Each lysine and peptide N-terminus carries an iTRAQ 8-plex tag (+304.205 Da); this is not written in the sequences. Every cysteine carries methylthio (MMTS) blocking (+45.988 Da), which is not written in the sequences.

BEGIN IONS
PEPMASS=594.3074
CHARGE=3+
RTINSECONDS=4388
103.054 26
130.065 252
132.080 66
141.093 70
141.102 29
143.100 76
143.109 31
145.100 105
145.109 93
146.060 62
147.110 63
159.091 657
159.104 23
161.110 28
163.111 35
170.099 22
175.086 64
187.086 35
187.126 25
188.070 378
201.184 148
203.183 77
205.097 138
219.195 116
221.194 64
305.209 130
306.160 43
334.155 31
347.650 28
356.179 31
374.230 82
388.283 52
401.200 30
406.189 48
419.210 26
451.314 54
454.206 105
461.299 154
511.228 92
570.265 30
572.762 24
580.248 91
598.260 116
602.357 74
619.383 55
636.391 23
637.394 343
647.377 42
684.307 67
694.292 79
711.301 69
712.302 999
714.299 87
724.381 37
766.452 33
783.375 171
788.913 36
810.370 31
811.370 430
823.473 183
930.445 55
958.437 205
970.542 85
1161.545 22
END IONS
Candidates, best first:
  CGSNVFWKW - 0.99
Theoretical neutral mass: 1779.9050 Da | Precursor mass error: -2.6 ppm | Explained intensity: 60% | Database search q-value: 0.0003 | Observed mass: 1779.900 Da
Matched peaks:
159.09 immonium W
187.09 y1-H2O
205.10 y1
305.21 cleaved tag
306.16 internal FW-CO
334.16 internal FW
454.21 b1
511.23 b2
570.27 a3
580.25 b3-H2O
598.26 b3
619.38 y2-H2O
637.39 y2
684.31 a4
694.29 b4-H2O
712.30 b4
766.45 internal FWK
783.38 a5
788.91 b8(2+)
811.37 b5
823.47 y3
930.45 a6
958.44 b6
970.54 y4

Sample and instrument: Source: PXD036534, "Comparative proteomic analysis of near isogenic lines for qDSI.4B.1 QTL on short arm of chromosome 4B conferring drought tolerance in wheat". The sample was taken from Triticum aestivum. The digest was prepared with trypsin. Data acquired on Q Exactive HF.